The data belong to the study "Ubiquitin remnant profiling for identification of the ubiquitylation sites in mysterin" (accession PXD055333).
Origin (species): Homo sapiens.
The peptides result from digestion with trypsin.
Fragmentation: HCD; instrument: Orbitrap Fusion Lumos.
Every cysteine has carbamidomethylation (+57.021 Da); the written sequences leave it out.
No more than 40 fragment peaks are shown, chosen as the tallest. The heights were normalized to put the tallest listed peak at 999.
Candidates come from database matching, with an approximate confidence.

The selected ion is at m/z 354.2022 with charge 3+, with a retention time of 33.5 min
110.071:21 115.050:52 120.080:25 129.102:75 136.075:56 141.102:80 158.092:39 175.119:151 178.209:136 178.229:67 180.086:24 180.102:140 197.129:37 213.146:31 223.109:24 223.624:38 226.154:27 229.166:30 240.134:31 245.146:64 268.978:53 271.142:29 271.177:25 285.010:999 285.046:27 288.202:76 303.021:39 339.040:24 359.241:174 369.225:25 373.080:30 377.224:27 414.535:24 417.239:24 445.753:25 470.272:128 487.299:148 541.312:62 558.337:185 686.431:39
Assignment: IM(ox)K(gg)AQALR, 99%
Mods: oxidation on M2 and a diglycine remnant of ubiquitin on K3 | Calculated mass: 1059.5859 Da | Bonds covered: 5 of 7 | Order taken from the database: I1-K3
Fragment matches:
158.092 → y1-NH3
175.119 → y1
197.129 → b2-CH4SO
271.142 → internal AQA
271.177 → y2-NH3
288.202 → y2
359.241 → y3
470.272 → y4-NH3
487.299 → y4
541.312 → y5-NH3
558.337 → y5